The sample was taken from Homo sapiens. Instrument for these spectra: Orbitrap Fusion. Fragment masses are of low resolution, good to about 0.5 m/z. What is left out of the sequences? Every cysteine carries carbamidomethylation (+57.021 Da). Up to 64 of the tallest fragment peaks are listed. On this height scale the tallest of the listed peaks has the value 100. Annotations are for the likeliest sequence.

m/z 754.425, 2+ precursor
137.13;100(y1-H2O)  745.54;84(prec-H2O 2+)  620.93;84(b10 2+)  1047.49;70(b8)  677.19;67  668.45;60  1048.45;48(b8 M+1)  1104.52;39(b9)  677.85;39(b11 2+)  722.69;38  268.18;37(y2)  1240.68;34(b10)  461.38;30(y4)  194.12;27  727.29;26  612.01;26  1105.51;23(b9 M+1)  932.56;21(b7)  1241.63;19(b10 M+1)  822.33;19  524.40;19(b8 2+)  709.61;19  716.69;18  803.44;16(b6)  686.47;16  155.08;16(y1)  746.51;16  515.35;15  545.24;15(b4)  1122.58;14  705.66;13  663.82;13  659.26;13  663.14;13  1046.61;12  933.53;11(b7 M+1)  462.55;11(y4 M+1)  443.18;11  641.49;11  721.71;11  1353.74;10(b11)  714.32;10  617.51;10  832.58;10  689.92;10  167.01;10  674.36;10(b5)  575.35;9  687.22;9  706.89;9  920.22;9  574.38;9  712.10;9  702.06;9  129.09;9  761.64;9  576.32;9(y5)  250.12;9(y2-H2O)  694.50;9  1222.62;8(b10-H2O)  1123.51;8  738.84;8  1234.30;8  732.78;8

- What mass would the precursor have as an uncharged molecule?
  By the relation M = (m/z − 1.00728) × 2, M is 1506.835 Da.

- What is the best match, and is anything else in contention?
  R[Label:13C(6)15N(4)]K[Label:13C(6)15N(2)]LEEEEDGK[Label:13C(6)15N(2)]LK[Label:13C(6)15N(2)] (99%)

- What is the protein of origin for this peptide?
  DNA topoisomerase 1 (TOP1, P11387), residues 163 to 174.

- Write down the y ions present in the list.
  y1, y2, y4 and y5.

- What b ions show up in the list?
  b4, b5, b6, b7, b8, b9, b10 and b11.

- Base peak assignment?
  The annotation at m/z 137.13 is y1-H2O, which stands for the last residue (K), charge 1+ after loss of water.